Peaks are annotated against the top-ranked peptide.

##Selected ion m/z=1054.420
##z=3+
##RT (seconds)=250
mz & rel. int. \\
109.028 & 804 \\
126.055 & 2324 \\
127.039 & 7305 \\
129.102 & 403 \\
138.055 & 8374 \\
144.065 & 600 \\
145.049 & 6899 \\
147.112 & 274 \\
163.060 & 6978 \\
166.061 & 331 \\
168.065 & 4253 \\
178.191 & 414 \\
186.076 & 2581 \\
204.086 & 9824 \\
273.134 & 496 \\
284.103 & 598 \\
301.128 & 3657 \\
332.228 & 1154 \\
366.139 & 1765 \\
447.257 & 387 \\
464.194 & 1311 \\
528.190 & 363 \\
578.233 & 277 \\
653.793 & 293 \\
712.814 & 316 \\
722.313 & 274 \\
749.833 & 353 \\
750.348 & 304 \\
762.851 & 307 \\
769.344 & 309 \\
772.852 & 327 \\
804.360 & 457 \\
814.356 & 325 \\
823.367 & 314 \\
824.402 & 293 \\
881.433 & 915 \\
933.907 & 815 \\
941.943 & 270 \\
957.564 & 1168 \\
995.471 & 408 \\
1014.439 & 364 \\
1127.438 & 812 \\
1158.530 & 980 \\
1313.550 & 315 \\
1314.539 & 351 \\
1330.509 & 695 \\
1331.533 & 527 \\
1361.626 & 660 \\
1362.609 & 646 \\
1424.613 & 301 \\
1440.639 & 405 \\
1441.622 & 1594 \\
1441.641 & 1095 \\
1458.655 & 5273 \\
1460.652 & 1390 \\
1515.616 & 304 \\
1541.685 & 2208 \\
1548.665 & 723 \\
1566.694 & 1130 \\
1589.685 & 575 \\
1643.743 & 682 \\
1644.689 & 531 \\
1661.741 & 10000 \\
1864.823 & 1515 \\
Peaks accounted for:
* 129.10 = y1-H2O
* 138.06 = HexNAc fragment oxonium
* 144.07 = HexNAc fragment oxonium
* 147.11 = y1
* 168.07 = HexNAc-2H2O oxonium
* 186.08 = HexNAc-H2O oxonium
* 204.09 = HexNAc oxonium
* 273.13 = a2
* 301.13 = b2
* 332.23 = y3
* 366.14 = HexHexNAc oxonium
* 447.26 = y4
* 464.19 = b3
* 528.19 = Hex2HexNAc oxonium
* 578.23 = b4
* 824.40 = y7
* 881.43 = y8
* 995.47 = y9
* 1127.44 = b9
* 1158.53 = y10
* 1458.66 = Y0
* 1661.74 = Y1
* 1864.82 = Y2
Top candidate: YHYN[Glycan:HexNAc2Hex8]GTFEDGKK
Reliability: very likely
Elemental formula: C130H197N19O71 | Monoisotopic mass: 3160.2389 Da | Order not fixed by the main ion series: Y1-H2, T6-E8, G10-K11

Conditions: Digestion was done with trypsin. The instrument was Orbitrap Fusion Lumos.